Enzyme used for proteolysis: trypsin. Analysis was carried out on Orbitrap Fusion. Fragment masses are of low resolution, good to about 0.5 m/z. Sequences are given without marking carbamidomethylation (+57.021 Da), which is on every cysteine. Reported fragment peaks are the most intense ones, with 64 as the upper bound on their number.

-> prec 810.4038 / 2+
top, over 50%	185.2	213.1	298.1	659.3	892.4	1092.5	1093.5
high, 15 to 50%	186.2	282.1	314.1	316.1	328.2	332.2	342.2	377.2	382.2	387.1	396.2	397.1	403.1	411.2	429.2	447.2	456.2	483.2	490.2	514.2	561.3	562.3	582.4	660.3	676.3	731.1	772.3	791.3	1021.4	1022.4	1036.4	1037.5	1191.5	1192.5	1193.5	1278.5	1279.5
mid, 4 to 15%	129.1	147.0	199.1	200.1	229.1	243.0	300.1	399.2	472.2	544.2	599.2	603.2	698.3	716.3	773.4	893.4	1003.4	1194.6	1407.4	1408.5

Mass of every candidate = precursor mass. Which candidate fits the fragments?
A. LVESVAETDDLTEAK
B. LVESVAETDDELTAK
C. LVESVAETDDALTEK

C, peptide LVESVAETDDALTEK. Matches (b and y ions) = 15 for A, 15 for B and 17 for C.

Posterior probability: 99%
Explained peaks:
  129.1 y1-H2O
  147.0 y1
  185.2 a2
  213.1 b2
  314.1 a3
  342.2 b3
  377.2 y3
  396.2 y7(2+)
  411.2 b4-H2O
  429.2 b4
  472.2 y4-H2O
  490.2 y4
  544.2 y5-NH3
  561.3 y5
  562.3 y5+i
  599.2 b6
  659.3 y6-NH3
  660.3 y6-NH3+i
  676.3 y6
  791.3 y7
  892.4 y8
  893.4 y8+i
  1021.4 y9
  1022.4 y9+i
  1092.5 y10
  1093.5 y10+i
  1191.5 y11
  1278.5 y12
  1279.5 y12+i